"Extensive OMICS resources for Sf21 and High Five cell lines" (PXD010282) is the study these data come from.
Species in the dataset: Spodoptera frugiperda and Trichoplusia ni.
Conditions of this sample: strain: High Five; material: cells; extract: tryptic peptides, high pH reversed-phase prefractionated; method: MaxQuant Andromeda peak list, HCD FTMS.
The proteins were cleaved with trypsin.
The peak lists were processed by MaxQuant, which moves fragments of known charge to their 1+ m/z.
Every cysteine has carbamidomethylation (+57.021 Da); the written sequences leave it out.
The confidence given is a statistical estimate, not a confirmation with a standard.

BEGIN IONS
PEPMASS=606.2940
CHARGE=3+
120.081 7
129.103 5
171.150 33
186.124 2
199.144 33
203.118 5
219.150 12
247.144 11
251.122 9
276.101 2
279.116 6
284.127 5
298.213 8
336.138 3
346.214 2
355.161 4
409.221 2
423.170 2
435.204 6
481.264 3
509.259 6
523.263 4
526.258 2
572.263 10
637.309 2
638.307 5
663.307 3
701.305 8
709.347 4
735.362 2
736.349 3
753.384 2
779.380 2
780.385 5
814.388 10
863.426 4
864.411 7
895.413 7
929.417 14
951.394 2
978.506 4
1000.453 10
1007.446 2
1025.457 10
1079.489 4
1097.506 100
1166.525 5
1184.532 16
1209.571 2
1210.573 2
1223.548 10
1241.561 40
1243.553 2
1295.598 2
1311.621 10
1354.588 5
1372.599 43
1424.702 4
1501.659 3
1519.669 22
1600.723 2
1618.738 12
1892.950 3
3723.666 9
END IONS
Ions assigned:
* 435.204 = y3
* 572.263 = y4
* 701.305 = y5
* 814.388 = y6
* 929.417 = y7
* 1000.453 = y8
* 1097.506 = y9
* 1184.532 = y10
* 1241.561 = y11
* 1372.599 = y12
* 1519.669 = y13
* 1618.738 = y14
* 199.144 = b2
* 298.213 = b3
* 129.103 = y1-18
* 1079.489 = y9-18
* 1166.525 = y10-18
* 1223.548 = y11-18
* 1354.588 = y12-18
* 1501.659 = y13-18
* 1600.723 = y14-18
* 171.150 = a2
* 219.150 = int VF-28
* 247.144 = int VF
* 251.122 = int FM-28
* 276.101 = int MGS
* 279.116 = int FM
* 284.127 = int PAD
* 336.138 = int FMG
* 346.214 = int VVF
* 423.170 = int FMGS
* 663.307 = int PADLEH
* 120.081 = immonium F
Hits:
  VVVFMGSPADLEHCQK, secure, 99%
Mods: only the fixed ones
Chemical formula: C79H125N21O24S2
Monoisotopic mass: 1815.8648 Da
Precursor mass error: -2.5 ppm
Matched intensity: 79%
Source protein: Multifunctional protein ADE2 (LOC113494584, A0A7E5VKG6)
Protein positions: 269-284
Species: Trichoplusia ni
Order not shown by the fragments: C14-K16